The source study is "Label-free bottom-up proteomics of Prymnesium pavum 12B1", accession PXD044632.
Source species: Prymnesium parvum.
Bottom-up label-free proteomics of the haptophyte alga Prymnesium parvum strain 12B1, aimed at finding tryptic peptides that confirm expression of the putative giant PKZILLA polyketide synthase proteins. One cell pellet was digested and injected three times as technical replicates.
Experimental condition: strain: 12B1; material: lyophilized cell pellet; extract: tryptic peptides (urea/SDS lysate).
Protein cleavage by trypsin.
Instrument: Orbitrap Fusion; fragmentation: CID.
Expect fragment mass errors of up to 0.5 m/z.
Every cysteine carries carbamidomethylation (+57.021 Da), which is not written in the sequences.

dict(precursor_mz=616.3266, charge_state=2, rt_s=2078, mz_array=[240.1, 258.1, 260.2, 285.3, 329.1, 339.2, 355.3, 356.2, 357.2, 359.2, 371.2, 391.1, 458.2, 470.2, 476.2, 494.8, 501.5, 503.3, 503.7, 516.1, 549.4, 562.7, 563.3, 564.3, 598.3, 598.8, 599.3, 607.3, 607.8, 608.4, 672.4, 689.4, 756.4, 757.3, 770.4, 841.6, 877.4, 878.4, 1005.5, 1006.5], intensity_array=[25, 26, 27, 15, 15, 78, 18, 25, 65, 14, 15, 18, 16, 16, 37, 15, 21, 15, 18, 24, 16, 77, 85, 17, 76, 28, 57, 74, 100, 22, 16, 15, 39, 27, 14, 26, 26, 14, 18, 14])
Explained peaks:
- 391.1: y3
- 689.4: y6
- 877.4: y8
- 1005.5: y9
- 503.3: y9^2
- 355.3: b3
- 841.6: b8
- 258.1: y2-18
- 607.3: precursor-18^2
- 878.4: y8 iso1
- 1006.5: y9 iso1
Proposed peptides:
  LLQSTQAVDEK (confidence 90%)
Monoisotopic mass: 1230.6456 Da; Precursor error: -5.6 ppm; Cleavages seen: 4 of 10; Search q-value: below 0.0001; Protein: Uncharacterized protein (AB1Y20_016938, A0AB34IAI1); Taxon: Prymnesium parvum; Measured neutral mass: 1230.639 Da; Residues the ladder does not order: S4-T5, Q6-V8, D9-K11